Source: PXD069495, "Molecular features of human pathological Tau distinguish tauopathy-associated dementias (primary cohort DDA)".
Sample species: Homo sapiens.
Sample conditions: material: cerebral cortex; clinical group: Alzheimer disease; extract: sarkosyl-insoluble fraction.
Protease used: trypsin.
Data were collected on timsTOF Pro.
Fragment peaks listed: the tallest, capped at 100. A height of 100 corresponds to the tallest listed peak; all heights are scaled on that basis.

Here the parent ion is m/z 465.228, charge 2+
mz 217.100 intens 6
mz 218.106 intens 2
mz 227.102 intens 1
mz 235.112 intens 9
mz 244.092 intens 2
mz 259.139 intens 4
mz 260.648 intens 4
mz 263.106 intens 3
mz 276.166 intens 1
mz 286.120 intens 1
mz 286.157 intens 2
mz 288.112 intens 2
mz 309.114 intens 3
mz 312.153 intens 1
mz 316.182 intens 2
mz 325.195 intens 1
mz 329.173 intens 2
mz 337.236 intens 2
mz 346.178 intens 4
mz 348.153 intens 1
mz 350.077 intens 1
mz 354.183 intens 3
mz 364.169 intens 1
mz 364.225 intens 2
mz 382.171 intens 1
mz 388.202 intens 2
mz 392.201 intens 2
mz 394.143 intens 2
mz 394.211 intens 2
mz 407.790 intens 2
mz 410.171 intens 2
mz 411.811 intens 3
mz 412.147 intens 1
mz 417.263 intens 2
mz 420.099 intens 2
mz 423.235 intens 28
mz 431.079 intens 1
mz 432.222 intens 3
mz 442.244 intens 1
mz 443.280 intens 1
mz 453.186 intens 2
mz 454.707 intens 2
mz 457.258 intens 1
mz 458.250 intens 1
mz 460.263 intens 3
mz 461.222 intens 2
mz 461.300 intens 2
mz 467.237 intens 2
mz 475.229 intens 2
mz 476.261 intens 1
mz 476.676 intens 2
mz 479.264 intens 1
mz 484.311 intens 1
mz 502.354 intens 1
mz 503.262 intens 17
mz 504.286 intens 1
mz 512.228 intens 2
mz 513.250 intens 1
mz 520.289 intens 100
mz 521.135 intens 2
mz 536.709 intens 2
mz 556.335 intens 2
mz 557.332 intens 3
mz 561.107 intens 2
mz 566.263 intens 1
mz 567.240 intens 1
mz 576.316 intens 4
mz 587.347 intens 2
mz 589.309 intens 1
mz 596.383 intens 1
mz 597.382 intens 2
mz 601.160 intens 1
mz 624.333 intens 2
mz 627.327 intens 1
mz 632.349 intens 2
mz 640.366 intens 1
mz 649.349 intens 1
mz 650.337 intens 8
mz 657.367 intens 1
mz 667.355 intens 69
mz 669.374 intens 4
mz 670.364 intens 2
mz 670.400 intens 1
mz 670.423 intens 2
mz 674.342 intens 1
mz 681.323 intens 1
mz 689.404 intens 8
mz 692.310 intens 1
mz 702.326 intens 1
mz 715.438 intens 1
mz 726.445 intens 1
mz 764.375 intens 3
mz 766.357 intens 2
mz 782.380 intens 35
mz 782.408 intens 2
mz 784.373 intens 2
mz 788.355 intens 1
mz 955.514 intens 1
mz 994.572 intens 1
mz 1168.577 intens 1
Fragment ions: 235.112 = a2+, 259.139 = y2-NH3+, 260.648 = y4++, 263.106 = b2+, 276.166 = y2+, 346.178 = internal-PFT, 410.171 = b3+, 423.235 = y3+, 503.262 = y4-NH3+, 520.289 = y4+, 649.349 = y5-H2O+, 650.337 = y5-NH3+, 667.355 = y5+, 764.375 = y6-H2O+, 782.380 = y6+
Best candidate: FDFPFTR
Match probability: 0.99
Mods: none | Chemical formula: C46H60N10O11 | Intensity explained: 65% | Backbone bonds with an ion: 5 of 6 | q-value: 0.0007 | Precursor neutral mass: 928.441 Da